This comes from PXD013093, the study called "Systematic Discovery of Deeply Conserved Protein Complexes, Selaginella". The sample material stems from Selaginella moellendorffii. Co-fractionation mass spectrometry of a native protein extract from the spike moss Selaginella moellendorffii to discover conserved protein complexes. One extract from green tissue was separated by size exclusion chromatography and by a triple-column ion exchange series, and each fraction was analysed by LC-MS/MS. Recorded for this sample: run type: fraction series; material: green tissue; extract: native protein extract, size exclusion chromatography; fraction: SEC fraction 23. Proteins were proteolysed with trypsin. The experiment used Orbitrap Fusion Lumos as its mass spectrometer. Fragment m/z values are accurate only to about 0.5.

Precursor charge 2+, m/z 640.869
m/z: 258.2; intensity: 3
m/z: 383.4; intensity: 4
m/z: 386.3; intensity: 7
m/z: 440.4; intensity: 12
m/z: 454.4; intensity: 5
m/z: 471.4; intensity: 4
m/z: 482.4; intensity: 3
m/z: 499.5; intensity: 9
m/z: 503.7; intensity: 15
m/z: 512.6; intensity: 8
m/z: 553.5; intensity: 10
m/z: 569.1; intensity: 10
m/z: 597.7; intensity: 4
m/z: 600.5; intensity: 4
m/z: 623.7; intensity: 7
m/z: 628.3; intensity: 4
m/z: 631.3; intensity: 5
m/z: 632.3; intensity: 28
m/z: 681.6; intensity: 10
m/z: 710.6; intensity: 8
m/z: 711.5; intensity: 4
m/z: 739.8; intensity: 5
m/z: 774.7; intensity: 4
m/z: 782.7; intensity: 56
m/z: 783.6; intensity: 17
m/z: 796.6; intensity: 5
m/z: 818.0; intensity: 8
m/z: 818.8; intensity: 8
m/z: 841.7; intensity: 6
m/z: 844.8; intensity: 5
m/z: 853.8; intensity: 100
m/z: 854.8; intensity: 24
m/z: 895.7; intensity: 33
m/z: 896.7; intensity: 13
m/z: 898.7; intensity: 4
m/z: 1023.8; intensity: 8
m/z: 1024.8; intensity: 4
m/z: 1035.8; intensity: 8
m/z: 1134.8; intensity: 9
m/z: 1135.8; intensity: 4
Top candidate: SGLQITQLGHVK - 99%
Calculated monoisotopic mass: 1279.7248 Da
Share of listed intensity explained: 62%
Bond coverage: 11 of 11
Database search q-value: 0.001
Peptide ends: one end was not made by the enzyme
Assignments: b3 = 258.2, y3 = 383.4, b4 = 386.3, y4 = 440.4, a5 = 471.4, b5-NH3 = 482.4, b5 = 499.5, y9-H2O(2+) = 503.7, y9(2+) = 512.6, y5 = 553.5, y10(2+) = 569.1, y11(2+) = 597.7, b6 = 600.5, p-H2O(2+) = 632.3, y6 = 681.6, b7-H2O = 710.6, y7 = 782.7, y7+i = 783.6, b8 = 841.7, y8 = 895.7, y8+i = 896.7, b9 = 898.7, y9 = 1023.8, y9+i = 1024.8, b10 = 1035.8, b11 = 1134.8, b11+i = 1135.8